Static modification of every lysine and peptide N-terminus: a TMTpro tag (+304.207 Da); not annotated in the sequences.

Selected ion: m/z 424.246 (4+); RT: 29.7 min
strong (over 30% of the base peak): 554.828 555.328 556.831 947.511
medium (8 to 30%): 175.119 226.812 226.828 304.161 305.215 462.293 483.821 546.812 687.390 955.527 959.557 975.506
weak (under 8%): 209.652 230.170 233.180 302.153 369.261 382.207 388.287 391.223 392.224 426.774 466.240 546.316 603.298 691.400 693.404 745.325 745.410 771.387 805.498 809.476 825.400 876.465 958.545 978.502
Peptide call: DKAPAHYQR 90%
Formula: C63[13C]14H122N18[15N]4O20 | Calculated mass: 1692.9557 Da | Share of listed intensity explained: 16% | Backbone bonds with an ion: 5 of 8 | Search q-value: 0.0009 | Taxon: Bdellovibrio bacteriovorus | Measured neutral mass: 1692.955 Da
What each peak is:
ion	m/z
y1	175.119
y4^2+	302.153
whole tag	305.215
b2^2+	426.774
b3^2+	462.293
y3	466.240
y4	603.298
b7-H2O^2+	687.390
y6	771.387
y7-NH3	825.400

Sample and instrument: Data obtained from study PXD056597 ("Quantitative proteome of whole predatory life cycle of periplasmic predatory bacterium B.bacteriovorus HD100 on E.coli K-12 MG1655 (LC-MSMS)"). The biological material was derived from Bdellovibrio bacteriovorus HD100. Conditions of this sample: strain: HD100 and K-12 MG1655; material: cell pellet; genotype: wild type; medium: Ca/HEPES buffer. Proteins were digested with trypsin. Spectra from Orbitrap Fusion Lumos.